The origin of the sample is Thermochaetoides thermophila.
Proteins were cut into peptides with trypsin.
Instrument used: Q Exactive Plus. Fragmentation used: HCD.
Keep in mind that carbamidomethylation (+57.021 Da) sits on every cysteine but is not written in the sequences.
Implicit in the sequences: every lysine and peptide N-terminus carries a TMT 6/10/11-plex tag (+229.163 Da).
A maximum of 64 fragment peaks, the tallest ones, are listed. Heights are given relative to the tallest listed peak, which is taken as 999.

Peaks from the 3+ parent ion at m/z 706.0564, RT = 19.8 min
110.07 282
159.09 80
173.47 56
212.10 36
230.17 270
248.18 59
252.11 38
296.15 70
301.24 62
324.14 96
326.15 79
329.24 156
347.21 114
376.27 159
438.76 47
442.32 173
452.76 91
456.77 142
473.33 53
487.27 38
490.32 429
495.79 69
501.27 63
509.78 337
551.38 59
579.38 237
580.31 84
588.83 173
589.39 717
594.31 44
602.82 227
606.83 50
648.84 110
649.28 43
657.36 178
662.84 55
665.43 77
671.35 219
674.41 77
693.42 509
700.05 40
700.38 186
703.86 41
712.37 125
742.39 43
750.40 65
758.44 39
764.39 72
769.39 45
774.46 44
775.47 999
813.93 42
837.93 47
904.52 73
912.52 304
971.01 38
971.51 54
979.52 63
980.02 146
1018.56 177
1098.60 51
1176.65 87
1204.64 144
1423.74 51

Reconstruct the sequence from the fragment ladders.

With m/z 706.0564 and charge 3+, the precursor has a neutral mass of 2115.147 Da.

y series read C-terminus first; origin at water plus a proton (19.018):
y1 376.27: +357.25 = K(+229.16)
y2 490.32: +114.05 = N
y3 589.39: +99.07 = V
y4 775.47: +186.08 = W
y5 912.52: +137.05 = H
y6 1098.60: +186.08 = W
y? 1423.74: +325.14 = residues not identified by this step
From the final y ion to the whole peptide (MH+): 692.41 = residues not identified by this step

b ladder as read from the N-terminus, with a proton (1.007) as the base:
b1 329.24: +328.23 = V with the terminal +229.16
b2 442.32: +113.08 = L/I
b3 579.38: +137.06 = H
b4 693.42: +114.04 = N
b6 904.52: +211.10 = tentatively N + P, order unknown
b7 1018.56: +114.04 = N
b8 1204.64: +186.08 = W

These steps get as far as VLHN<211.10>NWHWVNK, leaving the gaps open. L = Leu or Ile.

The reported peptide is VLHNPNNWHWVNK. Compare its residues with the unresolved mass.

PN weighs 211.096, for the gap of 211.10.
The peptide's calculated mass is 2115.153 Da.

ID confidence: 99%
Fragment matches:
y1	376.27
y2	490.32
y3	589.39
y4	775.47
y5	912.52
y5^2+	456.77
y6	1098.60
y7^2+	606.83
y9	1423.74
y9^2+	712.37
y10^2+	769.39
y11^2+	837.93
b1	329.24
b2	442.32
b3	579.38
b4	693.42
b4^2+	347.21
b6	904.52
b6^2+	452.76
b7	1018.56
b7^2+	509.78
b8	1204.64
b8^2+	602.82
b9^2+	671.35
b10^2+	764.39
b11^2+	813.93
y4-NH3	758.44
y9-NH3^2+	703.86
b7-NH3^2+	501.27
b8-NH3^2+	594.31
b9-NH3^2+	662.84
a1	301.24
a3	551.38
a4	665.43
a8	1176.65
prec-H2O^3+	700.05
prec-NH3^3+	700.38
internal NP	212.10
internal HN	252.11
internal WH-CO	296.15
internal WH	324.14
internal NPN	326.15
internal PNNWH	649.28
immonium H	110.07
immonium W	159.09
tag ion	230.17